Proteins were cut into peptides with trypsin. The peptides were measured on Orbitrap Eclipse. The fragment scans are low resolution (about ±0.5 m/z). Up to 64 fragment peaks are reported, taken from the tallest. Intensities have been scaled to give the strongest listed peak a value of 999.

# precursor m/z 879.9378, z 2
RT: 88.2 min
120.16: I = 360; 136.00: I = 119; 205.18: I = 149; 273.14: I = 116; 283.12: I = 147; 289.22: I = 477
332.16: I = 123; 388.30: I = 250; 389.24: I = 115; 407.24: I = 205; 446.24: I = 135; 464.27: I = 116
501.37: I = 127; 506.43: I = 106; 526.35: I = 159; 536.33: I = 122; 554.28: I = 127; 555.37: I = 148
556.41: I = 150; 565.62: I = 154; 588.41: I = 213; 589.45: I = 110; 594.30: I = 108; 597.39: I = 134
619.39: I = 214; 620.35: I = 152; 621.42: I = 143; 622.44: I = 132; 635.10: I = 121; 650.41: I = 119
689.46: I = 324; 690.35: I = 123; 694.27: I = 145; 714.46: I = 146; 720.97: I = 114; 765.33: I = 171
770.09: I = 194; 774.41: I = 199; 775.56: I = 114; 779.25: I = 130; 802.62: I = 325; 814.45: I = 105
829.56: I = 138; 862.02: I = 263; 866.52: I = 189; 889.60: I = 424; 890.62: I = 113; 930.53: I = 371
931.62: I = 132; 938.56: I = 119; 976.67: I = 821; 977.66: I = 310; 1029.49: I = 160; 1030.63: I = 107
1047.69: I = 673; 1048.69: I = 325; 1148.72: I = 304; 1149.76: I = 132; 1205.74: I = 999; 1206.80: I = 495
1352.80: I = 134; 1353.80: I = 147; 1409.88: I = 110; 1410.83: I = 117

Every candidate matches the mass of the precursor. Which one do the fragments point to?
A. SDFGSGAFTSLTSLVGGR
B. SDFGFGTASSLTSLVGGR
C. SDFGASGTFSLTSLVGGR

Answer: B (SDFGFGTASSLTSLVGGR).

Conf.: 99%
Annotation: immonium F = 120.16 | y3 = 289.22 | b3-H2O = 332.16 | y4 = 388.30 | b4 = 407.24 | y5 = 501.37 | a5 = 526.35 | b5-H2O = 536.33 | b5 = 554.28 | y6 = 588.41 | y6 iso1 = 589.45 | y7 = 689.46 | y7 iso1 = 690.35 | b7-H2O = 694.27 | b8-H2O = 765.33 | y16 2+ = 779.25 | y8 = 802.62 | y9 = 889.60 | y9 iso1 = 890.62 | y10 = 976.67 | y10 iso1 = 977.66 | y11 = 1047.69 | y11 iso1 = 1048.69 | y12 = 1148.72 | y12 iso1 = 1149.76 | y13 = 1205.74 | y13 iso1 = 1206.80 | y14 = 1352.80 | b14-H2O = 1353.80 | y15 = 1409.88 | y15 iso1 = 1410.83